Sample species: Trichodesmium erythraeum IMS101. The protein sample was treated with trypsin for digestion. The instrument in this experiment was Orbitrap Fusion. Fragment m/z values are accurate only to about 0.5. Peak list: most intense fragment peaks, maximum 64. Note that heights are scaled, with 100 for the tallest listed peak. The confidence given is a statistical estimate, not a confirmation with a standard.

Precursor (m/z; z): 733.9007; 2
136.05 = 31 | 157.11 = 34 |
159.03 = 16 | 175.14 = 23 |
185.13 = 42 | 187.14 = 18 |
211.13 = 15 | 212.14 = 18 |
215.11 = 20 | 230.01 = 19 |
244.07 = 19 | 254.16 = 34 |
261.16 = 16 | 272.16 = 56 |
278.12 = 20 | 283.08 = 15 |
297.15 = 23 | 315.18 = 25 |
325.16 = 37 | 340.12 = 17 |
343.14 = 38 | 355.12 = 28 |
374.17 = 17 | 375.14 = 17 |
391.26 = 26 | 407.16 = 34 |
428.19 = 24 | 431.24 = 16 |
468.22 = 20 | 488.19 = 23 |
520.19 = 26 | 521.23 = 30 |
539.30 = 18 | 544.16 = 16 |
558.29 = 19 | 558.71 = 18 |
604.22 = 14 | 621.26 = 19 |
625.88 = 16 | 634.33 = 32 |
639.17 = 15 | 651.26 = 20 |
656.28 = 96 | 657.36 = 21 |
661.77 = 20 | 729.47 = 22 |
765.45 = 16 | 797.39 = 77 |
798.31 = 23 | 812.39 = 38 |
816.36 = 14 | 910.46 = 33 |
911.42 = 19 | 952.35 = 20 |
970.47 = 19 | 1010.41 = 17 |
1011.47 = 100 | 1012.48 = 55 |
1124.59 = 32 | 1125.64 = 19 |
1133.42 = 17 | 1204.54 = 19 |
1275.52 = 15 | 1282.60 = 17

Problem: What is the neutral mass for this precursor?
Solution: Result 1465.787 Da; calc: (m/z − 1.00728) × 2.

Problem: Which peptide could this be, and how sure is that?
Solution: LASAITIYNEMLK
Match confidence: 0.99

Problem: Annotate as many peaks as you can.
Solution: 136.05 imm. Y, 157.11 a2, 185.13 b2, 244.07 a3, 254.16 b3-H2O, 272.16 b3, 315.18 a4, 325.16 b4-H2O, 343.14 b4, 374.17 y3-NH3, 391.26 y3, 428.19 a5, 520.19 y4, 539.30 b6-H2O, 634.33 y5, 797.39 y6, 798.31 y6 13C, 910.46 y7, 911.42 y7 13C, 1011.47 y8, 1012.48 y8 13C, 1124.59 y9, 1125.64 y9 13C, 1282.60 y11

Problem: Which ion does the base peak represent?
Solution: The signal at m/z 1011.47 is annotated y8: the last 8 residues (TIYNEMLK), charge 1+.

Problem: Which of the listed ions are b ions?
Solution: b2, b3 and b4.

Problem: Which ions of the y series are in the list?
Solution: y3, y4, y5, y6, y7, y8, y9 and y11.

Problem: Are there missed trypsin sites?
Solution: No missed cleavages.